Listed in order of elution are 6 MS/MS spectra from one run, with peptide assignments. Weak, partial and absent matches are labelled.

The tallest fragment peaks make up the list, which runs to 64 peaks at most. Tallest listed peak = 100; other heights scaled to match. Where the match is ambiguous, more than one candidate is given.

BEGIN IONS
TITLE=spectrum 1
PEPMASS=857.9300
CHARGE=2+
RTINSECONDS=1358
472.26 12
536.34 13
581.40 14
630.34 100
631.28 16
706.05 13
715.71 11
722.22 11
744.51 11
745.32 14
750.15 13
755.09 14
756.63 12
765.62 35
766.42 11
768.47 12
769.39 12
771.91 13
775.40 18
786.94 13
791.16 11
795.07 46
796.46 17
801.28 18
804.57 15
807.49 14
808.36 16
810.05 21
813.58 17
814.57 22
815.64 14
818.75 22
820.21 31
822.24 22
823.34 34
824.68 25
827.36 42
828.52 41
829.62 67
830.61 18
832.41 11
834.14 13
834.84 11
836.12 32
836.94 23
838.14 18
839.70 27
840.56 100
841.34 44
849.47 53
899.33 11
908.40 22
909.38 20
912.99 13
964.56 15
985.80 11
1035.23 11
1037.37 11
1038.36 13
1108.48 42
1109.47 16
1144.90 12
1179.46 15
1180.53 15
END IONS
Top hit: GKVGGHAAEYGAEALER (99%)
Ions assigned:
* 829.62 = y16^2+
* 1108.48 = y10
* 765.62 = y15^2+
* 908.40 = y8
* 1109.47 = y10 M+1
* 1179.46 = y11
* 745.32 = y7
* 807.49 = b9
* 536.34 = b6
* 1037.37 = y9

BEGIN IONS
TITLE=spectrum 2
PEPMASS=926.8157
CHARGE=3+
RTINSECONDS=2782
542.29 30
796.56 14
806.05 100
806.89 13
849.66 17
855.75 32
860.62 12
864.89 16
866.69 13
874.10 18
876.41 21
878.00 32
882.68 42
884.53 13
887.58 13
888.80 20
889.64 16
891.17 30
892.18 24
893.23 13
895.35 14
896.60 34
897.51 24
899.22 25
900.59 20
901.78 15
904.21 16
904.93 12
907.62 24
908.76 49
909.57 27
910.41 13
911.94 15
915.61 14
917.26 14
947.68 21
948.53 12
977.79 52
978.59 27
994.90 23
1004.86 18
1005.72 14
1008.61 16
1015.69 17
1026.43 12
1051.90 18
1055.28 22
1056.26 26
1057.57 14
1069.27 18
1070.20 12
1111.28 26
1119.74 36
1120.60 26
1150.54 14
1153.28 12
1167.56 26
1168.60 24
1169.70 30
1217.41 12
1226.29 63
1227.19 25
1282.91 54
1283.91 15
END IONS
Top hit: NVINVQTDLGIPETPKPSC(+57.02)GDPAARK at M+1 (99%)
Ions assigned:
* 806.05 = y15^2+
* 1226.29 = y23^2+
* 1282.91 = y24^2+
* 908.76 = b17^2+
* 1119.74 = y21^2+
* 878.00 = b25^3+
* 855.75 = y24^3+
* 542.29 = y5
* 891.17 = y17^2+
* 1167.56 = b11 or b22^2+
* 947.68 = y18^2+
* 796.56 = b15^2+
* 884.53 = b8
* 860.62 = b16^2+

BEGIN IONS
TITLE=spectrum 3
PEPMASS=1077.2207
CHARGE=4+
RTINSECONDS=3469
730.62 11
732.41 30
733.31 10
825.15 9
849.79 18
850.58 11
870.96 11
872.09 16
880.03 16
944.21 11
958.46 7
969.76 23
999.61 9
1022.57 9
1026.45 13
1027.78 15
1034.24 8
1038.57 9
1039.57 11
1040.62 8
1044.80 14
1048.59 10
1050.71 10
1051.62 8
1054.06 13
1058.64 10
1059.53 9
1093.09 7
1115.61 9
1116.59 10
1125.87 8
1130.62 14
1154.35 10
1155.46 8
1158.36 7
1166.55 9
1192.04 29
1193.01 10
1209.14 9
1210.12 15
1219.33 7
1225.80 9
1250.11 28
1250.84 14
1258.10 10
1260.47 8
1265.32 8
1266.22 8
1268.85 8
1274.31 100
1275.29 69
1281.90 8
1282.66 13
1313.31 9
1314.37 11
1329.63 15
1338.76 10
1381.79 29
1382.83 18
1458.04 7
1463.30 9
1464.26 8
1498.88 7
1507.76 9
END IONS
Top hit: TKLEC(+57.02)ESAC(+57.02)TEAYSQPDEQYAC(+57.02)HLGC(+57.02)QDQLPFAELR at M+1 (65%); or TKLEC(+57.02)ESAC(+57.02)TEAYSQPDEQYAC(+57.02)HLGC(+57.02)QDQ(+0.98)LPFAELR (5%); or TKLEC(+57.02)ESAC(+57.02)TEAYSQPDEQYAC(+57.02)HLGC(+57.02)Q(+0.98)DQLPFAELR (5%); or none of these (25%)
Ions assigned (first sequence):
* 1274.31 = y21^2+
* 732.41 = y6
* 1381.79 = y23^2+
* 880.03 = b15^2+
* 1050.71 = b18^2+
* 733.31 = y6 M+1
* 1225.80 = y20^2+
* 1463.30 = y24^2+
* 1498.88 = y25^2+

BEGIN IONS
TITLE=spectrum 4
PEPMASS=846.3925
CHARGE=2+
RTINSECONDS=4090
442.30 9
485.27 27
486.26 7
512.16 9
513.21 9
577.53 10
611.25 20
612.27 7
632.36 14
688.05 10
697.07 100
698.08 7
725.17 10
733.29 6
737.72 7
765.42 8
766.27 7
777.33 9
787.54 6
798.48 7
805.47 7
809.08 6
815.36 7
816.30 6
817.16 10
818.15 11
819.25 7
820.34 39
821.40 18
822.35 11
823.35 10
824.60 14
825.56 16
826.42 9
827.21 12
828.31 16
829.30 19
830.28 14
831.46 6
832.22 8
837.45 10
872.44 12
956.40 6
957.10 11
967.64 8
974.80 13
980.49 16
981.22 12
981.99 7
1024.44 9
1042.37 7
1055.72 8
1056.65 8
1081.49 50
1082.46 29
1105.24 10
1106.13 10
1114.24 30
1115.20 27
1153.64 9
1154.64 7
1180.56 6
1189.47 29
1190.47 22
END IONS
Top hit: C(+39.99)GVPDVGGFSTFPGSPK (70%); or none of these (30%)
Ions assigned:
* 697.07 = y14^2+
* 1081.49 = y11
* 820.34 = y8
* 1082.46 = y11 M+1
* 1189.47 = b12-H2O
* 485.27 = y5
* 1190.47 = b12-H2O M+1
* 611.25 = b6
* 821.40 = y8 M+1
* 632.36 = y6
* 872.44 = b9
* 837.45 = precursor-H2O^2+
* 725.17 = b8
* 512.16 = b5
* 1024.44 = y10
* 967.64 = y9
* 1042.37 = b11-H2O
* 612.27 = b6 M+1
* 486.26 = y5 M+1
* 733.29 = y7
* 1180.56 = y12

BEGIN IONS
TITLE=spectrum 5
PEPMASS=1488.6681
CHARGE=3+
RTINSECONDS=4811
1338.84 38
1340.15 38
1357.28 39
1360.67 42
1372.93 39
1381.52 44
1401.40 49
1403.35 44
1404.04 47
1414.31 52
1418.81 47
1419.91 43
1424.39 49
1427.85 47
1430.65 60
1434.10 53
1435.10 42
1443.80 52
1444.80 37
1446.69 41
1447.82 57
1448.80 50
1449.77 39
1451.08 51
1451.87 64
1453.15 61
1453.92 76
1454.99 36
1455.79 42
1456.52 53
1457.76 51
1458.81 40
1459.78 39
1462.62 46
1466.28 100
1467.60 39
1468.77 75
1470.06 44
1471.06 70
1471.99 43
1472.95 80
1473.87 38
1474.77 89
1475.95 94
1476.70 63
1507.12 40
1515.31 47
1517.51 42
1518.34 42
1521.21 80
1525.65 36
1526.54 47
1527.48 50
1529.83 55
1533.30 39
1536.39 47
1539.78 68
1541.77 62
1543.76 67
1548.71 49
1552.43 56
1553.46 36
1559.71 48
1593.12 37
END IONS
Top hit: unassigned

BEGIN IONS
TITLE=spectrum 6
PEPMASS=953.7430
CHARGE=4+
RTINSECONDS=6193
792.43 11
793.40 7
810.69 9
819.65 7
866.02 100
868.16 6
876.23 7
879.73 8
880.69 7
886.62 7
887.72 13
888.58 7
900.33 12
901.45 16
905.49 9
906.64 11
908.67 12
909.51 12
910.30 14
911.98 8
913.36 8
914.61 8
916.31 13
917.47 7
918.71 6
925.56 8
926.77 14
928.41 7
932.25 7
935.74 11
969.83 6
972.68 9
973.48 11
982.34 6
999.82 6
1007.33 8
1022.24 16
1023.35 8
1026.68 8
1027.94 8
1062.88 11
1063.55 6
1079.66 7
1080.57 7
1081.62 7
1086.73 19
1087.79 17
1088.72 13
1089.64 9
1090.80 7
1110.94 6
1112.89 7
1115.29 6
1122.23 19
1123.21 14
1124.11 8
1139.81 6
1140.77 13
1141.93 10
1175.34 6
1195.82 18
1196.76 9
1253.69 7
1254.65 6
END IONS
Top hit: MLVVLLQAN(+0.98)RDPDTAIDDAQVELDAQALFQAGELK (25%); or MLVVLLQ(+0.98)ANRDPDTAIDDAQVELDAQALFQAGELK (15%); or MLVVLLQANR(+0.98)DPDTAIDDAQVELDAQALFQAGELK (10%); or MLVVLLQANRDPDTAIDDAQ(+0.98)VELDAQALFQAGELK (5%); or none of these (45%)
Same sequence; the site is what is uncertain.
Ions assigned (first sequence):
* 916.31 = y17^2+
* 1140.77 = b21^2+
* 973.48 = y18^2+
* 792.43 = y7
* 905.49 = y8
* 793.40 = y7 M+1

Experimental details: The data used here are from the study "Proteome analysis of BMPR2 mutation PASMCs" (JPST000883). Derived from Mus musculus. Sample details: material: pulmonary artery smooth muscle cells; genotype: BMPR2 mutant, PERK conditional knockout; treatment: hypoxia. The protein sample was treated with trypsin for digestion. Source instrument: Orbitrap Fusion ETD. MS2 resolution: low (0.5 m/z tolerance).